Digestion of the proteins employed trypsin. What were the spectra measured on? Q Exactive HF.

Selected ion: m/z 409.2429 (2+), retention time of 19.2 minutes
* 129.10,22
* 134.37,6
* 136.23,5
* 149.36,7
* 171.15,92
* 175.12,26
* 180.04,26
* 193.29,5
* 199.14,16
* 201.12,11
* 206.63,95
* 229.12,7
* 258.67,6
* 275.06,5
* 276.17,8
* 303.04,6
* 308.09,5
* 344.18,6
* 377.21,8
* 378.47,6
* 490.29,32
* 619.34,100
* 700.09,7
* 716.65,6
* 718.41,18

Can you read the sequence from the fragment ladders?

From precursor m/z 409.2429 and charge 2+, the neutral mass comes to 816.471 Da.

The y series is read from the C-terminus and starts from water plus a proton (19.018):
y1 175.12: +156.10 = R
y2 276.17: +101.05 = T
y3 377.21: +101.04 = T
y4 490.29: +113.08 = L/I
y5 619.34: +129.05 = E
y6 718.41: +99.07 = V
From the final y ion to the full peptide (MH+): 99.07 = V

VVEITTR, calculated mass 816.471 Da, is the peptide that was matched. The steps do not tell L from I, so the letters chosen there are not shown by the ladders.

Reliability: 0.99
Labelled peaks: 175.12 is y1, 276.17 is y2, 377.21 is y3, 490.29 is y4, 619.34 is y5, 718.41 is y6, 199.14 is b2, 171.15 is a2, 201.12 is internal VE-CO, 229.12 is internal VE, 344.18 is internal EIT